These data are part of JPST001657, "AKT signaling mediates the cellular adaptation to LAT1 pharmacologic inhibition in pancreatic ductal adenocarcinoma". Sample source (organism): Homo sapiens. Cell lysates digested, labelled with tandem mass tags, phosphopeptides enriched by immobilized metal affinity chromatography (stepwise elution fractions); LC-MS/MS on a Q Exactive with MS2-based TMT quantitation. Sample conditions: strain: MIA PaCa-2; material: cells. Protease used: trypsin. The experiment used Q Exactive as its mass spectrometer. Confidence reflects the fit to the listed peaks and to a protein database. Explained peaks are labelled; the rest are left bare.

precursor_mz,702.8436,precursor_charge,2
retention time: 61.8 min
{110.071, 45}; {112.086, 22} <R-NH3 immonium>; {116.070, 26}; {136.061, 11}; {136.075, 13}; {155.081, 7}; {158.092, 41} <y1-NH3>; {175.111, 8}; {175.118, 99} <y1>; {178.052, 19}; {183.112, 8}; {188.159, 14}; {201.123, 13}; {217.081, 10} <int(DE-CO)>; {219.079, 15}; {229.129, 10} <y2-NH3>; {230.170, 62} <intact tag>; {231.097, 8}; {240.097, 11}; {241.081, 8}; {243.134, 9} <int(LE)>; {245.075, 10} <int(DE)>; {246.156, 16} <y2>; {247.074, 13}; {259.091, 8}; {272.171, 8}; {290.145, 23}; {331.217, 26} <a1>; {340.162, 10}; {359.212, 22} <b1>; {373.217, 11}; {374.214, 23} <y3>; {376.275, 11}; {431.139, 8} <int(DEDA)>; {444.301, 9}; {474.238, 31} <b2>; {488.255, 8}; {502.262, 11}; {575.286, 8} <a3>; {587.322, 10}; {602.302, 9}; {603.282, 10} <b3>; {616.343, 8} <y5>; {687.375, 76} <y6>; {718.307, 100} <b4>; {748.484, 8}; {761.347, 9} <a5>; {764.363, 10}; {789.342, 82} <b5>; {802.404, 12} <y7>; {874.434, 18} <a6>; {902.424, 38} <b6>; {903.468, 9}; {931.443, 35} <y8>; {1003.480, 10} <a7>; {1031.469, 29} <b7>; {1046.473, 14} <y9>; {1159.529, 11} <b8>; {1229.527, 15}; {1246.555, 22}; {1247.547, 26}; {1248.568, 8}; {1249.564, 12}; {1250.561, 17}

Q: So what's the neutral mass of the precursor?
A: Computed: 1403.673 Da. Method: (m/z − 1.00728) × 2.

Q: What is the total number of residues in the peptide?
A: 10 residues.

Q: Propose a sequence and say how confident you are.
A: [TMT6plex]-EDEDALEQAR, near certain, 99%

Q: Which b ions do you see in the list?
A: b1, b2, b3, b4, b5, b6, b7 and b8.

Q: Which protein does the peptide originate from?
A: Bromodomain-containing protein 4 (BRD4, O60885), residues 1264 to 1273.